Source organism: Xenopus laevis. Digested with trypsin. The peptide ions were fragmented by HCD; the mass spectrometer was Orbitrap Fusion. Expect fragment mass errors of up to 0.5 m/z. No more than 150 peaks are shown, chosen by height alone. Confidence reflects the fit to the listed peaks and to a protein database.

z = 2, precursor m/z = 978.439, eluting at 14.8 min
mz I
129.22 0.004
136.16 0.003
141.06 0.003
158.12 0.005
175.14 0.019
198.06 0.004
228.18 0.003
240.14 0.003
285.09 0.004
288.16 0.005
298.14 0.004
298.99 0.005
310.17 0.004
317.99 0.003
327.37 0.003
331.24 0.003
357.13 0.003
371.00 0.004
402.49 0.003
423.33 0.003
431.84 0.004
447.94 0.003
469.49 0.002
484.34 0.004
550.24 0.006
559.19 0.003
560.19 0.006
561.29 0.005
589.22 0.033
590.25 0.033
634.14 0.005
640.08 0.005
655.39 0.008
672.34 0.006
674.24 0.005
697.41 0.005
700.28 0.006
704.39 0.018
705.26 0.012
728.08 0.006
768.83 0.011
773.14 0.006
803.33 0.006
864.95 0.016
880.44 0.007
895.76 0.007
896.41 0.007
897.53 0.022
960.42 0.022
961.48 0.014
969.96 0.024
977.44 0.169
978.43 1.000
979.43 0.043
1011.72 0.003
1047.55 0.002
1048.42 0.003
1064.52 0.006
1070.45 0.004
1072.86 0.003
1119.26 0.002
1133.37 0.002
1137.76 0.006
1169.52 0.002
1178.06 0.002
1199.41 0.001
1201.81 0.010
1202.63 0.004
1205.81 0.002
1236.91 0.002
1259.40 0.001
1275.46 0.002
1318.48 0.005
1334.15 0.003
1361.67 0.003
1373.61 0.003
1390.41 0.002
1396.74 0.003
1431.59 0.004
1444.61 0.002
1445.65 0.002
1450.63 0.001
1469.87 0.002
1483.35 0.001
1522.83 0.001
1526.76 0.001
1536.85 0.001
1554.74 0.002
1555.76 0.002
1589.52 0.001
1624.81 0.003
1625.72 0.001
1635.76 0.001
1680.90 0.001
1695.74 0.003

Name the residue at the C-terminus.
K = lysine.

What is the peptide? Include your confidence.
SSSADFGSFNSTAHSAAPSK (very high)

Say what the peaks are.
y3 at 331.24, y4 at 402.49, y6 at 560.19, y7 at 697.41, y14 at 1361.67, b2 at 175.14, b13 at 1259.40, b14 at 1396.74, b16 at 1554.74, y1-H2O at 129.22, b7-H2O at 634.14, b16-H2O at 1536.85, a16 at 1526.76, b16+i at 1555.76

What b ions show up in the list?
b2, b13, b14 and b16.

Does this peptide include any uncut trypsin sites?
Missed sites: 0.